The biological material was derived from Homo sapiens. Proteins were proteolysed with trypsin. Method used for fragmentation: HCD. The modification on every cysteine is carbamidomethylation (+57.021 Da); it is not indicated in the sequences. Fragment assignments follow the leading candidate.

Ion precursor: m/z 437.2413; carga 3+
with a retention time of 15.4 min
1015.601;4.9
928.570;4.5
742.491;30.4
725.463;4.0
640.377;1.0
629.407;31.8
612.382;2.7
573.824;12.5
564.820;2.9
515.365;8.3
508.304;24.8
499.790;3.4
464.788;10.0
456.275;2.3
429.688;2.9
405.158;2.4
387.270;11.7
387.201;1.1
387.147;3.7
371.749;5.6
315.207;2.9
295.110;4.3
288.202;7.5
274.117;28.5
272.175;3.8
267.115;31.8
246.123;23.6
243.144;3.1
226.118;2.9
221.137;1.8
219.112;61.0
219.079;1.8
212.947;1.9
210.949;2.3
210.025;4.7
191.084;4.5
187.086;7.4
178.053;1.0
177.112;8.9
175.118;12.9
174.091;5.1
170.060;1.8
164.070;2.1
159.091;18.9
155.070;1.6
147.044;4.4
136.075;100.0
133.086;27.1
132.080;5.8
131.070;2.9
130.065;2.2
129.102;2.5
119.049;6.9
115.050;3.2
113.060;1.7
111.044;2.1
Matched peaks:
m/z 175.118: y1 +R
m/z 288.202: y2 +I
m/z 387.270: y3 +V
m/z 515.365: y4 +K
m/z 629.407: y5 +N
m/z 315.207: y5^2+
m/z 742.491: y6 +I
m/z 371.749: y6^2+
m/z 928.570: y7 +W
m/z 464.788: y7^2+
m/z 1015.601: y8 +S
m/z 508.304: y8^2+
m/z 573.824: y9^2+ +M
m/z 295.110: b2 +YM
m/z 612.382: y5-NH3
m/z 725.463: y6-NH3
m/z 456.275: y7-NH3^2+
m/z 499.790: y8-NH3^2+
m/z 564.820: y9-H2O^2+
m/z 267.115: a2
m/z 191.084: internal MS-CO
m/z 219.079: internal MS
m/z 243.144: internal NK
m/z 246.123: internal SW-CO
m/z 274.117: internal SW
m/z 387.147: internal MSW-H2O
m/z 387.201: internal SWI
m/z 405.158: internal MSW
m/z 136.075: Imm-Y
m/z 159.091: Imm-W
Rank 1: YMSWINKVIR
ID confidence: 0.99
Modifications: none
Molecular formula: C61H96N16O14S
Calculated monoisotopic mass: 1308.7013 Da
Backbone bonds with an ion: 9 of 9
From protein: Kallikrein-10 (KLK10, O43240)
Organism: Homo sapiens